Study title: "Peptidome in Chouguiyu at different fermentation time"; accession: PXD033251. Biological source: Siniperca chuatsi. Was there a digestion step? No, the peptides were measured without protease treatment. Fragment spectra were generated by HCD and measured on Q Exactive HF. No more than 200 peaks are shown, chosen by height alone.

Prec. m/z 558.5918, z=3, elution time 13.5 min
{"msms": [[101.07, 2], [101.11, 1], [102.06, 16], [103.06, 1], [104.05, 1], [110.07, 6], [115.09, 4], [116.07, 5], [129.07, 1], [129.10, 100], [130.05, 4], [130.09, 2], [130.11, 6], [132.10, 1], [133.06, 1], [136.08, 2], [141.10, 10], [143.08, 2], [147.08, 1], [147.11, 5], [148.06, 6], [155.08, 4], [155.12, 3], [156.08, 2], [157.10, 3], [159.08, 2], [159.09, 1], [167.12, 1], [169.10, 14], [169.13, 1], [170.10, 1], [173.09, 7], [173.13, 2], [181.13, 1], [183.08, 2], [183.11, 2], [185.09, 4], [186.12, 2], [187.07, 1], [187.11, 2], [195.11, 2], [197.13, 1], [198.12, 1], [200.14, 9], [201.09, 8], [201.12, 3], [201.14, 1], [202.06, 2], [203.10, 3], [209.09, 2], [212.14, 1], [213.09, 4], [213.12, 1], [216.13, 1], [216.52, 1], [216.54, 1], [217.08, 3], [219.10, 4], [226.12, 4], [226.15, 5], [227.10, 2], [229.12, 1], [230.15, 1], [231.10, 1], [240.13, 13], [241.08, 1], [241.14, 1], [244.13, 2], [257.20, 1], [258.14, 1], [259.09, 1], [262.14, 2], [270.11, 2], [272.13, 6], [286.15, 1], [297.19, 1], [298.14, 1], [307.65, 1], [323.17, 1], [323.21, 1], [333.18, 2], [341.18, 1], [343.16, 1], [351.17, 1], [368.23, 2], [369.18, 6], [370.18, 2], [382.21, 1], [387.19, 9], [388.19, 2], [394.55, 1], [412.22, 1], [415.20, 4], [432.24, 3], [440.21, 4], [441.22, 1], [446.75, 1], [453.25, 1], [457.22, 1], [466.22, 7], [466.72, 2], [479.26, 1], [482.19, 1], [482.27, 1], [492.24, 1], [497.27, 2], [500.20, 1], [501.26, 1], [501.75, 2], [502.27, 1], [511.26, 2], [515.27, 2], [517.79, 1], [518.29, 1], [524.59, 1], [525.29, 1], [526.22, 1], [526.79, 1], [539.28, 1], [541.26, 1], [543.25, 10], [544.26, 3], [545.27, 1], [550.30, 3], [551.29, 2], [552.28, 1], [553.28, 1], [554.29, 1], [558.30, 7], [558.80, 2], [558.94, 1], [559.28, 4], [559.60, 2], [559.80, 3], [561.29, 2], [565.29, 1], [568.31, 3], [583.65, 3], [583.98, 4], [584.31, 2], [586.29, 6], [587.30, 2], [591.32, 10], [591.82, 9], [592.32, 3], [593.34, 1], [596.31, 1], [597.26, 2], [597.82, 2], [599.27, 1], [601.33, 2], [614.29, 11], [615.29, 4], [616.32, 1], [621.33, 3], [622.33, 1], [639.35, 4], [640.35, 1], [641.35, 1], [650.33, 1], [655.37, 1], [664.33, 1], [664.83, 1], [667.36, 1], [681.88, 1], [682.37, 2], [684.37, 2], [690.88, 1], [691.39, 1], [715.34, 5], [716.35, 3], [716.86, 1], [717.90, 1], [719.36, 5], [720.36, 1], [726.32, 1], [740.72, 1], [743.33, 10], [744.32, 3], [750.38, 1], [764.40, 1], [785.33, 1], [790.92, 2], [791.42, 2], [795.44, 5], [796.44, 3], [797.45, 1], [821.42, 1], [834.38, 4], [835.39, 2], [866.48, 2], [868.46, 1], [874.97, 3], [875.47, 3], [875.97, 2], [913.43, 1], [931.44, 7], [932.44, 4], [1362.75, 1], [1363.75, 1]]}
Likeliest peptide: REEQAEPDGTEVADK
ID confidence: very high, 99%
Share of listed intensity explained: 39%
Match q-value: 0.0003
Order not shown by the fragments: R1-E2, G9-T10
Peak assignments:
ion	m/z
imm(Q)	101.07
imm(K)	101.11
imm(E)	102.06
imm(E) isotope	103.06
y1-H2O	129.10
y1-NH3	130.09
y1-H2O isotope	130.11
y1	147.11
y2-H2O	244.13
y2	262.14
b4²⁺	272.13
b2	286.15
b5²⁺	307.65
y3	333.18
b3	415.20
y4	432.24
y9-H2O²⁺	457.22
y9²⁺	466.22
y9²⁺ isotope	466.72
b4-NH3	526.22
b4	543.25
b4 isotope	544.26
b4 2nd isotope	545.27
y5	561.29
a5	586.29
a5 isotope	587.30
b5-NH3	597.26
b5	614.29
b5 isotope	615.29
a6	715.34
y7	719.36
y7 isotope	720.36
b6	743.33
y8	834.38
y8 isotope	835.39
y9-H2O	913.43
y9	931.44
y9 isotope	932.44